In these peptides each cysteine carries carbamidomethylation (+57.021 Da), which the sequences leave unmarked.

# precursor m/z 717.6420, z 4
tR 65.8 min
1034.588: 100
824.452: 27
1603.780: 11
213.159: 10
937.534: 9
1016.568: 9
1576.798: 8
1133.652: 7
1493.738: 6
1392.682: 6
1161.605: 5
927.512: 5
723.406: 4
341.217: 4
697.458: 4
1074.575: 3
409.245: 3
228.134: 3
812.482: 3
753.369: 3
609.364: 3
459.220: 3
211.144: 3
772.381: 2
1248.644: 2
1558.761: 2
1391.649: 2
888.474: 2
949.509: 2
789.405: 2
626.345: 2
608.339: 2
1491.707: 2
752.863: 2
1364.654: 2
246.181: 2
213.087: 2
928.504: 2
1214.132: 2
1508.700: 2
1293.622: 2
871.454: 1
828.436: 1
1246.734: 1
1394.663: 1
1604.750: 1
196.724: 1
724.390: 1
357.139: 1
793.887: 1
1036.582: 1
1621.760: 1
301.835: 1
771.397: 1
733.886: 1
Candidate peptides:
1) IVQTGSSSFDDKKDILVPLTNSLYVK (0.90)
Modifications: none
Precursor mass error: +2.1 ppm
Cleavages seen: 11 of 25
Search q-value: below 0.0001
Residues whose order the peaks leave open: I1-V2, T4-I15, S22-L23, V25-K26
Ions assigned:
211.144  int(PL)
213.159  b2
228.134  int(VQ)
246.181  y2
341.217  b3
409.245  y3
609.364  y5
723.406  y6
824.452  y7
937.534  y8
1016.568  y9-H2O
1034.588  y9
1133.652  y10
1246.734  y11
1491.707  b14-NH3
1603.780  b15-H2O

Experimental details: Organism(s): Sordaria macrospora. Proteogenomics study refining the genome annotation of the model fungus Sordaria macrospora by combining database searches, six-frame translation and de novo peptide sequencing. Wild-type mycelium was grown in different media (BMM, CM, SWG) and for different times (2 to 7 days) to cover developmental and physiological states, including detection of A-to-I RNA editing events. Sample conditions: strain: R19027 (wild type); genotype: wild type; genome: PRJNA391581; material: mycelium; time: 7 days; medium: BMM liquid medium; method: trypsin digestion, pH 8. The digestion used trypsin.